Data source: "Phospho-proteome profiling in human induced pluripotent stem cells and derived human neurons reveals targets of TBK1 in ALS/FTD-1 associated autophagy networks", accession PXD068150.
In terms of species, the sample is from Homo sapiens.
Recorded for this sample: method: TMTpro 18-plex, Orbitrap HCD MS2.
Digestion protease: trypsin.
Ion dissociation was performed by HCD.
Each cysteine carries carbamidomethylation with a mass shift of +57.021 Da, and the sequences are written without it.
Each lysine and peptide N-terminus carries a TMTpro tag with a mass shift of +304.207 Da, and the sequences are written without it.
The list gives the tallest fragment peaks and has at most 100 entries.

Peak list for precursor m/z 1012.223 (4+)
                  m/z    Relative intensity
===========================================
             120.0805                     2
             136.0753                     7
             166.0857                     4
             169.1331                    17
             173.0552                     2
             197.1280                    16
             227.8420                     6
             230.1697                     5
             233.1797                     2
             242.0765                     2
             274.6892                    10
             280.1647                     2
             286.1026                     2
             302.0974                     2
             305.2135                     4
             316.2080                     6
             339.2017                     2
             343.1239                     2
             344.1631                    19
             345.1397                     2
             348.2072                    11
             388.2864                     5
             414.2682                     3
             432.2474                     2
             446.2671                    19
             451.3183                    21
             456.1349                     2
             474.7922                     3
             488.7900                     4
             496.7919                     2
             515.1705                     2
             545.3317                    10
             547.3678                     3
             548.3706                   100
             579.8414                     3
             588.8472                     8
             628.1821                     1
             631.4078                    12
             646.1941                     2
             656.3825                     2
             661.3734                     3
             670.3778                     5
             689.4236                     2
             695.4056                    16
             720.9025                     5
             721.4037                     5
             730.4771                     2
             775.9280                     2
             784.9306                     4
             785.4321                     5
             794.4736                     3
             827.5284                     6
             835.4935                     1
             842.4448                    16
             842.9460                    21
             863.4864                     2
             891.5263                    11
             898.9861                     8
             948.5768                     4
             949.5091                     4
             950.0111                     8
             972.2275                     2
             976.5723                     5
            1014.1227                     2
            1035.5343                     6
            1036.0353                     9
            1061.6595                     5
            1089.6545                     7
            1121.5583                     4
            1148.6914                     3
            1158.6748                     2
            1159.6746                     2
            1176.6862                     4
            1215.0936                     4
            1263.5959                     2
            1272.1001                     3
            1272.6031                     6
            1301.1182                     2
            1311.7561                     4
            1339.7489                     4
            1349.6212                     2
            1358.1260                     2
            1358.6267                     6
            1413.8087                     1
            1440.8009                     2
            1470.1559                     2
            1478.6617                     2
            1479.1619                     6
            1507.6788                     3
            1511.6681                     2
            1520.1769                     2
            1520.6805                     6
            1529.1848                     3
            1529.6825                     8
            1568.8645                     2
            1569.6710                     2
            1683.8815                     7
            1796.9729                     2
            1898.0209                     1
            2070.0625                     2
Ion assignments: 451.3183 y1 +K; 548.3706 y2 +P; 274.6892 y2^2+; 695.4056 y3 +M[+15.9949]; 348.2072 y3^2+; 794.4736 y4 +V; 891.5263 y5 +P; 446.2671 y5^2+; 496.7919 y6^2+ +T; 689.4236 b3 +REV; 863.4864 b5 +SS; 432.2474 b5^2+; 976.5723 b6 +L; 488.7900 b6^2+; 1089.6545 b7 +L; 545.3317 b7^2+; 1176.6862 b8 +S; 588.8472 b8^2+; 1339.7489 b9 +Y; 670.3778 b9^2+; 1440.8009 b10 +T; 720.9025 b10^2+; 1568.8645 b11 +Q; 784.9306 b11^2+; 1683.8815 b12 +D; 842.4448 b12^2+; 1796.9729 b13 +L; 898.9861 b13^2+; 1898.0209 b14 +T; 949.5091 b14^2+; 2070.0625 b16 +GD; 1035.5343 b16^2+; 1121.5583 b18^2+ +GD; 1272.1001 b21^2+ +GED; 1358.1260 b23^2+ +GD; 631.4078 y3-CH4SO; 316.2080 y3-CH4SO^2+; 730.4771 y4-CH4SO; 827.5284 y5-CH4SO; 414.2682 y5-CH4SO^2+; 1158.6748 b8-H2O; 579.8414 b8-H2O^2+; 661.3734 b9-H2O^2+; 775.9280 b11-H2O^2+; 1263.5959 b21-NH3^2+; 1349.6212 b23-NH3^2+; 1478.6617 b26-H3PO4^2+; 1529.1848 b27-H3PO4^2+; 1569.6710 b27-NH3^2+; 835.4935 a5; 948.5768 a6; 1061.6595 a7; 1148.6914 a8; 1311.7561 a9; 169.1331 int. PV-CO; 173.0552 int. GD; 197.1280 int. PV; 302.0974 int. DGE; 344.1631 int. PVM[+15.9949]; 345.1397 int. TQD; 136.0753 immonium Y; 305.2135 whole tag; 721.4037 b10^2+ M+1; 785.4321 b11^2+ M+1; 842.9460 b12^2+ M+1; 950.0111 b14^2+ M+1; 1036.0353 b16^2+ M+1; 1159.6746 b8-H2O M+1; 1272.6031 b21^2+ M+1; 1479.1619 b26-H3PO4^2+ M+1; 1529.6825 b27-H3PO4^2+ M+1
Hits:
#1 REVSSLLSYTQDLTGDGDGEDGDGS[+79.9663]DTPVM[+15.9949]PK, 0.80
#2 REVSSLLSYTQDLTGDGDGEDGDGSDT[+79.9663]PVM[+15.9949]PK, 0.20
Species: Homo sapiens | Measured neutral mass: 4044.863 Da